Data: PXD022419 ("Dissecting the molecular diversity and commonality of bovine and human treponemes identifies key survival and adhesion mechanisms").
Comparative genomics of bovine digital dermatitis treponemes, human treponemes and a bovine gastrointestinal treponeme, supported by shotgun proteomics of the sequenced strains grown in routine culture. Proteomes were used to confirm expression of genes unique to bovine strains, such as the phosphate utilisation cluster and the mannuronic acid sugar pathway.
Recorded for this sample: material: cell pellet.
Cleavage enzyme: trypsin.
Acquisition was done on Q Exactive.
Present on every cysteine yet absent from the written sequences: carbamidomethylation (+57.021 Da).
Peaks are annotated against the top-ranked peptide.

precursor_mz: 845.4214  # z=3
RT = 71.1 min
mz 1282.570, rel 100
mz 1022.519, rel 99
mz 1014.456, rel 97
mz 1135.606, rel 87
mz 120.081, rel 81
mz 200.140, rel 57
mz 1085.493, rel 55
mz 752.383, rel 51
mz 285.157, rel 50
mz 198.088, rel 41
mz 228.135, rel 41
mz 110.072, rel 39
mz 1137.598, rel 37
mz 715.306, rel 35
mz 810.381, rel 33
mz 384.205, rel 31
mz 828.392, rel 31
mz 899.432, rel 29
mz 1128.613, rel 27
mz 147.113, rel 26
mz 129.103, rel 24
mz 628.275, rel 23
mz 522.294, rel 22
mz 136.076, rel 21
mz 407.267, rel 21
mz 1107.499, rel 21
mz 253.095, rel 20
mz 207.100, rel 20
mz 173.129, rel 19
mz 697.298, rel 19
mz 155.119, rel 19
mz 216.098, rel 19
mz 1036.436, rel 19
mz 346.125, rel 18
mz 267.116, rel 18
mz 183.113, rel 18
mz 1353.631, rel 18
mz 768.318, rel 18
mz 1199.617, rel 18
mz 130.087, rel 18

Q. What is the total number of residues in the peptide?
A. Residue count: 23.

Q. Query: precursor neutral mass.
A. The expression (m/z − 1.00728) × 3 evaluates to 2533.242 Da.

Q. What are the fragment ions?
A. 1282.570 = b12-H2O; 1022.519 = y9; 1014.456 = b9; 1135.606 = y10; 120.081 = Imm-F; 1085.493 = b10; 752.383 = y6; 285.157 = internal IGN; 198.088 = internal NT-H2O; 110.072 = Imm-H; 715.306 = b6; 810.381 = b7-H2O; 384.205 = b3; 828.392 = b7; 899.432 = b8; 147.113 = y1; 129.103 = y1-H2O; 628.275 = b5; 522.294 = y4; 407.267 = y3; 253.095 = internal HD; 697.298 = b6-H2O; 216.098 = internal NT; 346.125 = internal TED; 130.087 = y1-NH3

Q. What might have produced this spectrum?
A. FVHDESLADANTVIGNVTEDFIK (confidence 99%)

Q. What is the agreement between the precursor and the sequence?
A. Calculated m/z 845.4185 implies an error of +3.4 ppm.